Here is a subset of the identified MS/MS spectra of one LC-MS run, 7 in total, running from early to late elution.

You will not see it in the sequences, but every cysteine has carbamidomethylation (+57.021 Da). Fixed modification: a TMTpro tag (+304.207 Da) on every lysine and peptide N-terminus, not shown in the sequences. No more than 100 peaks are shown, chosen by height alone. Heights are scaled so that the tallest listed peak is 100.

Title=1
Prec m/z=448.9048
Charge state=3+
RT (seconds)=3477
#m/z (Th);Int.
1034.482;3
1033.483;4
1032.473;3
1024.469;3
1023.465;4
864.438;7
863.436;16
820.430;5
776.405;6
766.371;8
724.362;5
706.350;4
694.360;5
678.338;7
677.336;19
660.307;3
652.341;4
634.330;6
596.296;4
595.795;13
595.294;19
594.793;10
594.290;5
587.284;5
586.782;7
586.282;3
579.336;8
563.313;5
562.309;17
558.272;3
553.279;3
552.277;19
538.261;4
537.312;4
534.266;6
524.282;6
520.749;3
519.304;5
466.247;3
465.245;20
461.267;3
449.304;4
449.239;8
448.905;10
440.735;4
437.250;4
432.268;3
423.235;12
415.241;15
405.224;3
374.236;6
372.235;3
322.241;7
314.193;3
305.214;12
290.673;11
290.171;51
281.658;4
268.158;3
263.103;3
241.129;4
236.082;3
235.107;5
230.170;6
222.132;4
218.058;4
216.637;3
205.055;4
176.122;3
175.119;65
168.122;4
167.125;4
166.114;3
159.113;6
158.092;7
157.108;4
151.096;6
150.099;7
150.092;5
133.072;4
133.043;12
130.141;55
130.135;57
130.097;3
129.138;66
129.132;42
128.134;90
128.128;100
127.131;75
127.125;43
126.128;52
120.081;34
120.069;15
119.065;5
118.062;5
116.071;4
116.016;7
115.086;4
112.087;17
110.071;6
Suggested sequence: CSVDFTRR
P(correct): 99%
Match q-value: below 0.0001
Precursor neutral mass: 1343.693 Da
Peak identities: immonium R-NH3 at 112.087; immonium F at 120.081; tag reporter at 126.128; tag reporter at 127.125; tag reporter at 127.131; tag reporter at 128.128; tag reporter at 128.134; tag reporter at 129.132; tag reporter at 129.138; tag reporter at 130.135; tag reporter at 130.141; immonium C(cam) at 133.043; y1-H2O at 157.108; y1-NH3 at 158.092; y2^2 at 166.114; y1 at 175.119; y1+i at 176.122; y3^2 at 216.637; int DF-CO at 235.107; int DF at 263.103; y4-NH3^2 at 281.658; y4^2 at 290.171; y4^2+i at 290.673; whole tag at 305.214; y2-NH3 at 314.193; int FTR at 405.224; y3-NH3 at 415.241; y3 at 432.268; a1 at 437.250; y7^2 at 440.735; precursor^3 at 448.905; precursor^3+i at 449.239; b1 at 465.245; b1+i at 466.247; a2 at 524.282; b2-H2O at 534.266; b2 at 552.277; b2+i at 553.279; y4-NH3 at 562.309; y4-NH3+i at 563.313; y4 at 579.336; y5-NH3 at 677.336; y5-NH3+i at 678.338; y5 at 694.360; b4 at 766.371; y6-NH3 at 776.405; y7-NH3 at 863.436; y7-NH3+i at 864.438

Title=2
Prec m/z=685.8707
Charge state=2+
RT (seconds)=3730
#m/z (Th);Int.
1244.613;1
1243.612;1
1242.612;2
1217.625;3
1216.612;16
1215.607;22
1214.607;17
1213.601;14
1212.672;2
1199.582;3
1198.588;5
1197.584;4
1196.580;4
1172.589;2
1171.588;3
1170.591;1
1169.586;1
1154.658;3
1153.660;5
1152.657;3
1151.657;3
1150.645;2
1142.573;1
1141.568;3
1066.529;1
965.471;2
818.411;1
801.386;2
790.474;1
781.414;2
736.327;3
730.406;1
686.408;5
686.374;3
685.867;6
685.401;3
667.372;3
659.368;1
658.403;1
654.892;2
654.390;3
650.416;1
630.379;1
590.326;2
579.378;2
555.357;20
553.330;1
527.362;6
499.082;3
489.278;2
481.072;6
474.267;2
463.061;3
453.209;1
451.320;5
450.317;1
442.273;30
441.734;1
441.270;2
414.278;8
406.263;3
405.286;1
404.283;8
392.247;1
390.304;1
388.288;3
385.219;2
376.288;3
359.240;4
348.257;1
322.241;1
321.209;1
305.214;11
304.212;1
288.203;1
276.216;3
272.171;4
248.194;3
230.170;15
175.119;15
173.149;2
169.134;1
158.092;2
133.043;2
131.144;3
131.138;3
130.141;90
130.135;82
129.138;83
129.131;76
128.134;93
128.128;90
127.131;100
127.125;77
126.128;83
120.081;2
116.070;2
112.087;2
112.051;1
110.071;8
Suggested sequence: TFNNTSNLR
P(correct): 90%
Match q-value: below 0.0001
Precursor neutral mass: 1369.727 Da
Peak identities: immonium R-NH3 at 112.087; immonium F at 120.081; tag reporter at 126.128; tag reporter at 127.125; tag reporter at 127.131; tag reporter at 128.128; tag reporter at 128.134; tag reporter at 129.131; tag reporter at 129.138; tag reporter at 130.135; tag reporter at 130.141; tag reporter at 131.138; tag reporter at 131.144; y1-NH3 at 158.092; y1 at 175.119; y2 at 288.203; whole tag at 305.214; y3-NH3 at 385.219; b1 at 406.263; y4 at 489.278; b2 at 553.330; y5 at 590.326; b3 at 667.372; precursor^2 at 685.867; precursor^2+i at 686.374; b4 at 781.414; y7-NH3 at 801.386; y7 at 818.411; y8 at 965.471

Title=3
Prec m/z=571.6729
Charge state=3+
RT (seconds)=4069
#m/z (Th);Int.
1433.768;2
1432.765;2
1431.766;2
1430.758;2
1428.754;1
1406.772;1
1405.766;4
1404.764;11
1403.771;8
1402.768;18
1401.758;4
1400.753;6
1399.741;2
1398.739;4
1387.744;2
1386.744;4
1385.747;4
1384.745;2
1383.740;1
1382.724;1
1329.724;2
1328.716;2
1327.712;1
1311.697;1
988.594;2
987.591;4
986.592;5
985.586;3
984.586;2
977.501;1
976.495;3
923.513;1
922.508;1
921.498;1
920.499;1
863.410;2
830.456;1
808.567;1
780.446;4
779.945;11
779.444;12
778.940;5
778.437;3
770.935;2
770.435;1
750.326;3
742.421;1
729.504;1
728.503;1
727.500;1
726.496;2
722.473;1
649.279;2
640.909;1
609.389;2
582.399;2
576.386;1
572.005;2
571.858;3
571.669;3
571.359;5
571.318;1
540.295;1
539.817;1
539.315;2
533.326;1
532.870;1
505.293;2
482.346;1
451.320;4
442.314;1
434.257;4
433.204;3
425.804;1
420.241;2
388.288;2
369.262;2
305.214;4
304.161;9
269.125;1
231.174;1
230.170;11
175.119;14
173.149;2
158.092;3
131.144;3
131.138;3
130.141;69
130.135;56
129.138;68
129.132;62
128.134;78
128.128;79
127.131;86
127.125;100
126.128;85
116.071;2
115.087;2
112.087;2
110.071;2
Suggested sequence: KLITSEEER
P(correct): 99%
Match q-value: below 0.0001
Precursor neutral mass: 1711.997 Da
Peak identities: immonium R-NH3 at 112.087; tag reporter at 126.128; tag reporter at 127.125; tag reporter at 127.131; tag reporter at 128.128; tag reporter at 128.134; tag reporter at 129.132; tag reporter at 129.138; tag reporter at 130.135; tag reporter at 130.141; tag reporter at 131.138; tag reporter at 131.144; y1-NH3 at 158.092; y1 at 175.119; y2 at 304.161; whole tag at 305.214; b1^2 at 369.262; b2^2 at 425.804; y3 at 433.204; b3^2 at 482.346; b4^2 at 532.870; precursor^3 at 571.669; precursor^3+i at 572.005; b5^2 at 576.386; b6^2 at 640.909; y5 at 649.279; y6 at 750.326; y7 at 863.410; y8 at 976.495; y8+i at 977.501

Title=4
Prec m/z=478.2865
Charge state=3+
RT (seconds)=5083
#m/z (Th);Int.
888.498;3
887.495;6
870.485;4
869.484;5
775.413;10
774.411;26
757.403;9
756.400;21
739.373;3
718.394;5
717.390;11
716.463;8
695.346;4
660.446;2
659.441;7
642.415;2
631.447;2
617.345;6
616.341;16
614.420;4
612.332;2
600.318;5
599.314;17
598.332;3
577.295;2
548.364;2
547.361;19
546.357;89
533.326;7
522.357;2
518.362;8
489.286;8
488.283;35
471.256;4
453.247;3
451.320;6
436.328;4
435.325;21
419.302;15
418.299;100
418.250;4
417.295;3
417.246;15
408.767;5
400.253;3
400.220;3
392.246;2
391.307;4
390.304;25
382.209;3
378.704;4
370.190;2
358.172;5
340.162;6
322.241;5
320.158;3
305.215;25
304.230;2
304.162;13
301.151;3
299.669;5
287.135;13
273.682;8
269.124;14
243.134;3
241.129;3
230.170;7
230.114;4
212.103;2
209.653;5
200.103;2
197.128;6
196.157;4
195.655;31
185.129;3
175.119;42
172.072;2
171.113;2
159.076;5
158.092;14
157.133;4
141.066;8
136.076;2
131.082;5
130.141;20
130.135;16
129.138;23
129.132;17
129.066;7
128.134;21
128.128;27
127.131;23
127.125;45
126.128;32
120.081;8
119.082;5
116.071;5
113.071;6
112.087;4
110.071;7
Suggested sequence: IQIGTQAIER
P(correct): 99%
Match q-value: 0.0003
Precursor neutral mass: 1431.838 Da
Peak identities: immonium R-NH3 at 112.087; tag reporter at 126.128; tag reporter at 127.125; tag reporter at 127.131; tag reporter at 128.128; tag reporter at 128.134; tag reporter at 129.132; tag reporter at 129.138; tag reporter at 130.135; tag reporter at 130.141; int GT-CO at 131.082; int GT-H2O at 141.066; int AI-CO at 157.133; y1-NH3 at 158.092; int GT at 159.076; int IG at 171.113; y1 at 175.119; int AI at 185.129; int QA at 200.103; int TQ-H2O at 212.103; int TQ at 230.114; int IE at 243.134; y2-NH3 at 287.135; y5-H2O^2 at 299.669; int TQA at 301.151; y2 at 304.162; whole tag at 305.215; int GTQA at 358.172; y7-H2O^2 at 378.704; a1 at 390.304; a1+i at 391.307; y3-NH3 at 400.220; y3 at 417.246; y3+i at 418.250; b1 at 418.299; b1+i at 419.302; y4-NH3 at 471.256; y4 at 488.283; y4+i at 489.286; a2 at 518.362; b2 at 546.357; b2+i at 547.361; b2+2i at 548.364; y5-H2O at 598.332; y5-NH3 at 599.314; y5-NH3+i at 600.318; y5 at 616.341; y5+i at 617.345; a3 at 631.447; b3-NH3 at 642.415; b3 at 659.441; b3+i at 660.446; b4 at 716.463; y6 at 717.390; y6+i at 718.394; y7-H2O at 756.400; y7-H2O+i at 757.403; y7 at 774.411; y7+i at 775.413; y8-H2O at 869.484; y8-H2O+i at 870.485; y8 at 887.495; y8+i at 888.498

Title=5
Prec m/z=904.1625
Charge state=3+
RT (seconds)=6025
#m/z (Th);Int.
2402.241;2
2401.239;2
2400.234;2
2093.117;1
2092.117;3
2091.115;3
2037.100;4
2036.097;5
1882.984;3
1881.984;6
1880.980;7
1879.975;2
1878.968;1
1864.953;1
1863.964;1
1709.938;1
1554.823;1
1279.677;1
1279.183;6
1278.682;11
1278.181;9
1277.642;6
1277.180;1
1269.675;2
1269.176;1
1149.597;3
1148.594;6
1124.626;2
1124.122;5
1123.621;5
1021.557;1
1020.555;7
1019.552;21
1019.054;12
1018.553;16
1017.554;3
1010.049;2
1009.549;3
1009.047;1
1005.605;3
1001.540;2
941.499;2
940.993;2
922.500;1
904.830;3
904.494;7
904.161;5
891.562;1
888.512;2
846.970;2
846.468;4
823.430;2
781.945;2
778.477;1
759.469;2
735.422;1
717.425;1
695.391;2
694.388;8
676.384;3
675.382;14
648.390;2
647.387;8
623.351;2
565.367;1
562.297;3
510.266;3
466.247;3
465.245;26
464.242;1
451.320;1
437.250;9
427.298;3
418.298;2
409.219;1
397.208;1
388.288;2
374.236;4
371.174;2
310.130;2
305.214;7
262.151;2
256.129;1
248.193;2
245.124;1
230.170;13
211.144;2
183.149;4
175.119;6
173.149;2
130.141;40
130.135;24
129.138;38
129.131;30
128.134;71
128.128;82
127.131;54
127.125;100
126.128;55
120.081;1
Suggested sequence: CPLPGTAKEEPVEALTFSR
P(correct): 99%
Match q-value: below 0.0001
Precursor neutral mass: 2709.466 Da
Peak identities: immonium F at 120.081; tag reporter at 126.128; tag reporter at 127.125; tag reporter at 127.131; tag reporter at 128.128; tag reporter at 128.134; tag reporter at 129.131; tag reporter at 129.138; tag reporter at 130.135; tag reporter at 130.141; y1 at 175.119; int PL-CO at 183.149; int PL at 211.144; y2-NH3 at 245.124; int PGT at 256.129; y2 at 262.151; whole tag at 305.214; int PVEA at 397.208; y3 at 409.219; a1 at 437.250; b1 at 465.245; b1+i at 466.247; y4 at 510.266; b2 at 562.297; y5 at 623.351; a3 at 647.387; a3+i at 648.390; b3 at 675.382; b3+i at 676.384; y6 at 694.388; y6+i at 695.391; b8^2 at 717.425; int PGTAK at 759.469; b9^2 at 781.945; y7 at 823.430; b10^2 at 846.468; b10^2+i at 846.970; int PGTAKE at 888.512; precursor^3 at 904.161; precursor^3+i at 904.494; precursor^3+2i at 904.830; y8 at 922.500; b7 at 1001.540; b13^2 at 1009.047; y16-H2O^2 at 1009.549; y16-H2O^2+i at 1010.049; y16^2 at 1018.553; y16^2+i at 1019.054; y9 at 1019.552; y9+i at 1020.555; y9+2i at 1021.557; y18^2 at 1123.621; y18^2+i at 1124.122; y18^2+2i at 1124.626; y10 at 1148.594; y10+i at 1149.597; y11 at 1277.642; y12 at 1709.938; y16 at 2036.097; y16+i at 2037.100

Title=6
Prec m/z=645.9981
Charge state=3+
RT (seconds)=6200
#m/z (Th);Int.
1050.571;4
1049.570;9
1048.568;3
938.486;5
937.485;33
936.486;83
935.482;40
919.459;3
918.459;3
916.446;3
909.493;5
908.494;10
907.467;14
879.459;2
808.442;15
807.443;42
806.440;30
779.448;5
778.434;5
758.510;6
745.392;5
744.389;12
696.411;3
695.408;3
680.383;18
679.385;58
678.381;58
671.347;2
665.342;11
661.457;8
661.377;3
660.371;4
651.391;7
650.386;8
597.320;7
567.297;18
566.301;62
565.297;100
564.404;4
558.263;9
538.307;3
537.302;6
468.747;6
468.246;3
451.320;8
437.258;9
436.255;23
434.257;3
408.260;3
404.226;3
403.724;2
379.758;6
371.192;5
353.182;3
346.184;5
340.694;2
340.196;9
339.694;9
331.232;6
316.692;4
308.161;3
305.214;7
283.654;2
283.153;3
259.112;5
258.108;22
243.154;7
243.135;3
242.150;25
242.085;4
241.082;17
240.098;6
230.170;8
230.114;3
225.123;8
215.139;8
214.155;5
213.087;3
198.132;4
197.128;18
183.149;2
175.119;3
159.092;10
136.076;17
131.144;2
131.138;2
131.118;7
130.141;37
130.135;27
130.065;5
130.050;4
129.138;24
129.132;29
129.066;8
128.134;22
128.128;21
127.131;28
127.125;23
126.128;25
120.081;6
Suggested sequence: EYFYISSAIPDNGR
P(correct): 90%
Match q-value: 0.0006
Precursor neutral mass: 1934.972 Da
Peak identities: immonium F at 120.081; tag reporter at 126.128; tag reporter at 127.125; tag reporter at 127.131; tag reporter at 128.128; tag reporter at 128.134; tag reporter at 129.132; tag reporter at 129.138; tag reporter at 130.135; tag reporter at 130.141; tag reporter at 131.138; tag reporter at 131.144; immonium Y at 136.076; y1 at 175.119; whole tag at 305.214; y3 at 346.184; b1 at 434.257; y5 at 558.263; b2 at 597.320; y6 at 671.347; b3 at 744.389; b3+i at 745.392; y9 at 916.446

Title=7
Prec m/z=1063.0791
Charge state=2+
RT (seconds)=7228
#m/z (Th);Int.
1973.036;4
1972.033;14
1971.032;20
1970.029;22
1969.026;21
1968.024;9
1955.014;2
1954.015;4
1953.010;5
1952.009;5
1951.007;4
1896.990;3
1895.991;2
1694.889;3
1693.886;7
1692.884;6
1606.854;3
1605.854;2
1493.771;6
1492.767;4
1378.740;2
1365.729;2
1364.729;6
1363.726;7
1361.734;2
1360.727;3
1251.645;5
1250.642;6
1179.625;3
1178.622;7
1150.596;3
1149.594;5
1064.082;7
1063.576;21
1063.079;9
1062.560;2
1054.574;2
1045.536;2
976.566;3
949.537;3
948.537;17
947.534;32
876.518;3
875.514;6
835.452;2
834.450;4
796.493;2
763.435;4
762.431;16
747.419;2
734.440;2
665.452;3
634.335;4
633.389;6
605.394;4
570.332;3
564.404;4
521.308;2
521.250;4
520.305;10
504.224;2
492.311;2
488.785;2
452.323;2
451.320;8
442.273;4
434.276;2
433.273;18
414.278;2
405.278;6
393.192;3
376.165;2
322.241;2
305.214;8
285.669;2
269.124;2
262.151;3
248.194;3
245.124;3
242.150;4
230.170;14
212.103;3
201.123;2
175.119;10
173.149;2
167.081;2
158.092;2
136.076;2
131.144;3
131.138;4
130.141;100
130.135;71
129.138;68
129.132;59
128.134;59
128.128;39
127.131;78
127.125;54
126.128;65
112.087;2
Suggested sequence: QSLELTSDLSILQMSR
P(correct): 99%
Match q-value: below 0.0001
Precursor neutral mass: 2124.144 Da
Peak identities: immonium R-NH3 at 112.087; tag reporter at 126.128; tag reporter at 127.125; tag reporter at 127.131; tag reporter at 128.128; tag reporter at 128.134; tag reporter at 129.132; tag reporter at 129.138; tag reporter at 130.135; tag reporter at 130.141; tag reporter at 131.138; tag reporter at 131.144; y1-NH3 at 158.092; y1 at 175.119; int SL at 201.123; int LQ at 242.150; y2-NH3 at 245.124; y2 at 262.151; whole tag at 305.214; y3-NH3 at 376.165; y3 at 393.192; a1 at 405.278; b1 at 433.273; b1+i at 434.276; a2 at 492.311; y4-NH3 at 504.224; b2 at 520.305; y4 at 521.250; b2+i at 521.308; a3 at 605.394; b3 at 633.389; y5 at 634.335; a4 at 734.440; y6 at 747.419; b4 at 762.431; b4+i at 763.435; y7 at 834.450; y7+i at 835.452; b5 at 875.514; b5+i at 876.518; y8 at 947.534; y8+i at 948.537; y8+2i at 949.537; b6 at 976.566; y9-NH3 at 1045.536; precursor-NH3^2 at 1054.574; precursor^2 at 1063.079; precursor^2+i at 1063.576; precursor^2+2i at 1064.082; y10 at 1149.594; y10+i at 1150.596; b8 at 1178.622; b8+i at 1179.625; y11 at 1250.642; y11+i at 1251.645; b10-H2O at 1360.727; b10-H2O+i at 1361.734; y12 at 1363.726; y12+i at 1364.729; y12+2i at 1365.729; b10 at 1378.740; y13 at 1492.767; y13+i at 1493.771; y14 at 1605.854; y14+i at 1606.854; y15 at 1692.884; y15+i at 1693.886; y15+2i at 1694.889

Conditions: Source species: Homo sapiens. The peptides result from digestion with trypsin. The mass spectrometer used was Orbitrap Exploris 480, with HCD as the fragmentation method.